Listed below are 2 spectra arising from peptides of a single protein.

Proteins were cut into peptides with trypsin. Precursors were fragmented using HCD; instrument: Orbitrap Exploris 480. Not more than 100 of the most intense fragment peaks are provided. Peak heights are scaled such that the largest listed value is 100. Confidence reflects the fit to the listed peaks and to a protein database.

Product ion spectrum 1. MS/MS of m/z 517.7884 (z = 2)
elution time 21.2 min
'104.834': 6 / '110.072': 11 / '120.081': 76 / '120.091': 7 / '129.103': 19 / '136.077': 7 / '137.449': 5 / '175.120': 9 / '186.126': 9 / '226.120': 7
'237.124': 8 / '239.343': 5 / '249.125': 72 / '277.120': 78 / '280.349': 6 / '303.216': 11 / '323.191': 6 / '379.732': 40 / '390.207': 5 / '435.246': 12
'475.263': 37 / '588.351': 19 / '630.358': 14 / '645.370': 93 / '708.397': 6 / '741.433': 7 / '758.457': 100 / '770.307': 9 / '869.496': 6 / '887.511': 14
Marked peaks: {"y2 +RK": 303.216, "y4 +GD": 475.263, "y5 +L": 588.351, "y6 +G": 645.370, "y6^2": 323.191, "y7 +L": 758.457, "y7^2": 379.732, "y8 +E": 887.511, "b2 +FE": 277.120, "b3 +L": 390.207, "y1-18": 129.103, "y7-17": 741.433, "y8-18": 869.496, "y8-18^2": 435.246, "a2": 249.125, "immonium F": 120.081}
Interpretation: FELGLGDRK [almost certain]

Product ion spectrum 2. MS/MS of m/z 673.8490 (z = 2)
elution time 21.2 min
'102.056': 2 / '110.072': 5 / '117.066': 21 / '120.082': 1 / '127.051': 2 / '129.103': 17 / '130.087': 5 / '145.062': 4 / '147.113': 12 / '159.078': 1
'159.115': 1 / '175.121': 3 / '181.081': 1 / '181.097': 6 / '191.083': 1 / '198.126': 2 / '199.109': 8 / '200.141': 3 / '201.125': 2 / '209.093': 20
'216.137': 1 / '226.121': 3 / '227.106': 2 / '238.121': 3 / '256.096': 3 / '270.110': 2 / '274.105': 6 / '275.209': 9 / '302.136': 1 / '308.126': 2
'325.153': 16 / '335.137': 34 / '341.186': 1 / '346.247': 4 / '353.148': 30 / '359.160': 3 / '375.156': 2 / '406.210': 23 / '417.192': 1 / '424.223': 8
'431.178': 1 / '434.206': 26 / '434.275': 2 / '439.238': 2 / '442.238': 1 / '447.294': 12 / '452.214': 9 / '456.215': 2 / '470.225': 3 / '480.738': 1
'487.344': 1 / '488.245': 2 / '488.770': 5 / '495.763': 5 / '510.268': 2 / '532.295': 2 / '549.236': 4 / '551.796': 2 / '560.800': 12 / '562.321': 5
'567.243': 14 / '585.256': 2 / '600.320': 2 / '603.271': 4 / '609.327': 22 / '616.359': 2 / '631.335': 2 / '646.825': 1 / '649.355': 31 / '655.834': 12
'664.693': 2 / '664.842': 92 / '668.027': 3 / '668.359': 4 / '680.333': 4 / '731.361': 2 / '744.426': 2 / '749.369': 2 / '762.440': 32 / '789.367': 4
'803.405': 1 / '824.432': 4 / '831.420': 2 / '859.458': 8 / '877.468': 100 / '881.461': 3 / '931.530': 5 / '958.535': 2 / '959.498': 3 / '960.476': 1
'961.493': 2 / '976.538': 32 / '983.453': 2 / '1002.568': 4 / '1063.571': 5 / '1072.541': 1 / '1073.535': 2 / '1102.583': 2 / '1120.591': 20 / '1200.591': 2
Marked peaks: {"y1 +K": 147.113, "y2 +K": 275.209, "y3 +A": 346.247, "y4 +T": 447.294, "y5 +D": 562.321, "y6 +S": 649.355, "y7 +L": 762.440, "y8 +D": 877.468, "y8^2": 439.238, "y9 +V": 976.538, "y9^2": 488.770, "y10 +S": 1063.571, "y10^2": 532.295, "y11 +G": 1120.591, "y11^2": 560.800, "y12^2 +P": 609.327, "b2 +EP": 227.106, "b5 +GSV": 470.225, "b6 +D": 585.256, "b12": 1200.591, "y1-18": 129.103, "y1-17": 130.087, "y7-18": 744.426, "y8-18": 859.458, "y9-18": 958.535, "y11-18": 1102.583, "y11-18^2": 551.796, "y12-18^2": 600.320, "b2-18": 209.093, "b4-18": 353.148, "b5-18": 452.214, "b6-18": 567.243, "b7-18": 680.333, "a1": 102.056, "a2": 199.109, "precursor-18^2": 664.842, "internal GS-28": 117.066, "internal GS-18": 127.051, "internal GS": 145.062, "internal AK": 200.141, "internal LS": 201.125, "internal SVD": 302.136, "internal PGSV": 341.186, "internal GSVD": 359.160, "internal SDTA": 375.156, "internal DLSD": 431.178, "internal PGSVD": 456.215}
Interpretation: EPGSVDLSDTAKK [almost certain]

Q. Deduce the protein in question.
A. Heterodisulfide reductase subunit A (C3Y92_17700, A0A4P6I4P8, Solidesulfovibrio carbinolicus).

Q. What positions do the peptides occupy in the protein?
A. EPGSVDLSDTAKK (102-114), FELGLGDRK (123-131).

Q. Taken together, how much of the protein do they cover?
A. 22 out of 413 residues (5%).